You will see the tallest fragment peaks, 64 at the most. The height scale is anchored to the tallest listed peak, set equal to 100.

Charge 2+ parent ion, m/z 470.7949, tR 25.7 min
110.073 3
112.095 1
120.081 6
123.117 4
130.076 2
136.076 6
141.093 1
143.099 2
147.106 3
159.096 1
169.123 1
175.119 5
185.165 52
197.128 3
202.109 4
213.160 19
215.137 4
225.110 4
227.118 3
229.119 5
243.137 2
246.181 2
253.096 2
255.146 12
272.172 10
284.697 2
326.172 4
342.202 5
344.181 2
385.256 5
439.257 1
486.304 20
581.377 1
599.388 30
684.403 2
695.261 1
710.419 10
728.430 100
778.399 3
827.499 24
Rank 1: IVELTLPR
ID confidence: very strong, 99%
Calculated monoisotopic mass: 939.5753 Da
Error: -0.1 ppm
Share of listed intensity explained: 84%
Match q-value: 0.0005
Source protein: BPI fold-containing family B member 4 (BPIFB4, P59827)
Organism: Homo sapiens
Measured neutral mass: 939.575 Da
Residues the ladder does not order: none
Peak labels:
175.119  y_1
185.165  a_2
197.128  int. LT-H2O
213.160  b_2
215.137  int. LT
229.119  int. VE
255.146  y_2-NH3
272.172  y_2
326.172  int. ELT-H2O
342.202  b_3
344.181  int. ELT
385.256  y_3
486.304  y_4
581.377  y_5-H2O
599.388  y_5
710.419  y_6-H2O
728.430  y_6
827.499  y_7

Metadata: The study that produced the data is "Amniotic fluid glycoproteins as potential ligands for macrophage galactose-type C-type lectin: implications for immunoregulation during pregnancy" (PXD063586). Species sampled: Homo sapiens. The sample: material: amniotic fluid. Proteolysis: trypsin. The instrument was Orbitrap Exploris 480.